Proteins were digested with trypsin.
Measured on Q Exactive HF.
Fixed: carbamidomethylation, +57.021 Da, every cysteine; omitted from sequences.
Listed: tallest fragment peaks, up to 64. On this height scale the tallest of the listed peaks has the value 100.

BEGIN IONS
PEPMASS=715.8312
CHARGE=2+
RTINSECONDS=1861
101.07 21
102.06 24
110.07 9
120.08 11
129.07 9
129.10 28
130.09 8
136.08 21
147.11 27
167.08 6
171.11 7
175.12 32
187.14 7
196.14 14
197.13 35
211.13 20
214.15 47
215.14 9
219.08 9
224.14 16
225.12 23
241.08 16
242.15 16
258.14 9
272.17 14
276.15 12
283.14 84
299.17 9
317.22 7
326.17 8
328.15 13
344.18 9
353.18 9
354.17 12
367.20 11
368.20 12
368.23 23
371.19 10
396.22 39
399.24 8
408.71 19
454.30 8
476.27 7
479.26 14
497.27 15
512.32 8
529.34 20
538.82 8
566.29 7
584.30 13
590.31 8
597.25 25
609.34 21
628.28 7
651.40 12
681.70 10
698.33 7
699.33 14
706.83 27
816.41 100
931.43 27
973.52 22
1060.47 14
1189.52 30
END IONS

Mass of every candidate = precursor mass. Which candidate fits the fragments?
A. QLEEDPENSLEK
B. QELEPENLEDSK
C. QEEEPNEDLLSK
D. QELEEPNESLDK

Option: A; peptide: QLEEDPENSLEK. Matched b and y ions: 11 for A, 5 for B, 1 for C and 5 for D.

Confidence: good, 90%
Annotated peaks:
| m/z | ion |
|---|---|
| 816.41 | y7 |
| 214.15 | a2 |
| 1189.52 | y10 |
| 129.10 | y1-H2O |
| 931.43 | y8 |
| 706.83 | prec-H2O^2 |
| 147.11 | y1 |
| 597.25 | b5-H2O |
| 102.06 | E immonium |
| 225.12 | b2-NH3 |
| 101.07 | a1 |
| 408.71 | y7^2 |
| 224.14 | b2-H2O |
| 242.15 | b2 |
| 1060.47 | y9 |
| 354.17 | b3-NH3 |
| 276.15 | y2 |
| 371.19 | b3 |
| 353.18 | b3-H2O |
| 258.14 | y2-H2O |
| 130.09 | y1-NH3 |
| 590.31 | y5 |
| 476.27 | y4 |